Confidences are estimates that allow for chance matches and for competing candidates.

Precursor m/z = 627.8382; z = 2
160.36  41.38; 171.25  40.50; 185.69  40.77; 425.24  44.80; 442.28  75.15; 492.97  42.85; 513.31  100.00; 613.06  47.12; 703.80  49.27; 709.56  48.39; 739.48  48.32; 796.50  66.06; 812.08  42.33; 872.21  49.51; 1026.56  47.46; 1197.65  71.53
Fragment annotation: 442.28 (y4) | 513.31 (y5 +A) | 739.48 (y7 +LI) | 796.50 (y8 +G) | 1026.56 (y10 +DD)
First choice: LDDDGLIAPGIR (prob. 0.90)
Chemical formula: C54H91N15O19
Calculated monoisotopic mass: 1253.6616 Da
Precursor error: +0.2 ppm
Share of listed intensity explained: 39%
Cleavages seen: 5 of 11
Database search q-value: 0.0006
Observed mass: 1253.662 Da

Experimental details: Sample details: organism: Plasmodium falciparum. Proteolytic enzyme: trypsin. Fragmented using HCD.